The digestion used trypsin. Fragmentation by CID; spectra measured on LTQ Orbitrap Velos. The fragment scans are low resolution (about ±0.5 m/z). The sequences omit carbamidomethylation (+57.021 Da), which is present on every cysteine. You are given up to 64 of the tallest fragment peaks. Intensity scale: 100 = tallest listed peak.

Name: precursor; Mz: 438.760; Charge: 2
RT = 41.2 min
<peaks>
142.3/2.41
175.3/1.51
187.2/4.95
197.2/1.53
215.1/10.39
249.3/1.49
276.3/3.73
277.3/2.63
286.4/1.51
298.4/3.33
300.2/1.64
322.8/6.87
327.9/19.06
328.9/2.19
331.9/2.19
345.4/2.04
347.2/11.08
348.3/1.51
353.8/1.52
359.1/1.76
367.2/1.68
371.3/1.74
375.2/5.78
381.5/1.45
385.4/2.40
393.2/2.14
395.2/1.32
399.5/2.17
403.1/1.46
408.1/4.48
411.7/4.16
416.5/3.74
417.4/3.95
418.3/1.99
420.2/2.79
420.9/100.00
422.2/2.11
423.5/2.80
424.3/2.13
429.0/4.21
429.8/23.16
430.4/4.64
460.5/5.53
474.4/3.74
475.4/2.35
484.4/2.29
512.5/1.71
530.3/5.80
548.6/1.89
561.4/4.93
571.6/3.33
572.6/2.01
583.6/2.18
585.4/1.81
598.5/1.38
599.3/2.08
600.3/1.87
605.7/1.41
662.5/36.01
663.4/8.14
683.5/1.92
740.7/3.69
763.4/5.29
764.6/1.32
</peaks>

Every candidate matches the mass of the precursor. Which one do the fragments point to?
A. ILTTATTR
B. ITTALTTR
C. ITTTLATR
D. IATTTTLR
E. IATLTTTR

It's C: ITTTLATR. Matched b and y ions stand at 5 for A, 7 for B, 11 for C, 3 for D and 5 for E.

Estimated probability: 0.99
Peak annotations:
| m/z | ion |
|---|---|
| 662.5 | y_6 |
| 429.8 | parent-H2O(2+) |
| 347.2 | y_3 |
| 215.1 | b_2 |
| 663.4 | y_6+i |
| 530.3 | b_5 |
| 460.5 | y_4 |
| 763.4 | y_7 |
| 187.2 | a_2 |
| 561.4 | y_5 |
| 417.4 | b_4 |
| 276.3 | y_2 |
| 298.4 | b_3-H2O |
| 764.6 | y_7+i |